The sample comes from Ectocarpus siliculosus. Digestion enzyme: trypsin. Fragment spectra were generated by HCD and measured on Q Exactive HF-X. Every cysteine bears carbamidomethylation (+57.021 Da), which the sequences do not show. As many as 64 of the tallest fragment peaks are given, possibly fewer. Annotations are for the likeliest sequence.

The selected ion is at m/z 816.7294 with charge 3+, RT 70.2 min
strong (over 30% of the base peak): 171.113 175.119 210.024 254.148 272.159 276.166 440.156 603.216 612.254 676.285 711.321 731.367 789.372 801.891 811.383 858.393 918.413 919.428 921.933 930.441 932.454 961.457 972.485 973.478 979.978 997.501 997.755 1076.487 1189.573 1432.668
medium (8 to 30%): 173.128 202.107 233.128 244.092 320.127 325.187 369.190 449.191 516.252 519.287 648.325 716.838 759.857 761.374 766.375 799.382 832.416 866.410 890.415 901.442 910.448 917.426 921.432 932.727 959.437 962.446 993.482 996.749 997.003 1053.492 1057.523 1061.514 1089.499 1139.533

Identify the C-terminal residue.
Arginine, i.e. R.

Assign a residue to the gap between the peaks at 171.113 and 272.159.
They sit 101.046 apart, and that matches threonine (T) (residue mass 101.048).

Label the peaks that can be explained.
171.11 = b2, 175.12 = y1, 254.15 = b3-H2O, 272.16 = b3, 276.17 = y2, 320.13 = internal TAM[+15.9949], 325.19 = b4-H2O, 519.29 = y4, 716.84 = y12++, 731.37 = y6, 766.38 = y13++, 801.89 = y14++, 832.42 = y7, 866.41 = y15++, 921.43 = y16-H2O++, 921.93 = y16-NH3++, 930.44 = y16++, 961.46 = y8, 979.98 = y17++, 1053.49 = y18++, 1076.49 = y9, 1139.53 = y20++, 1189.57 = y10, 1432.67 = y12

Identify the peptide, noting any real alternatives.
AVTAM[+15.9949]VQEAVGWLDETPDKDTR [99%]

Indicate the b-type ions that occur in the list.
b2 and b3.

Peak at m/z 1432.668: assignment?
The signal at m/z 1432.668 corresponds to y12, namely the last 12 residues (GWLDETPDKDTR), charge 1+.

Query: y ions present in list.
y1, y2, y4, y6, y7, y8, y9, y10, y12, y13, y14, y15, y16, y17, y18 and y20.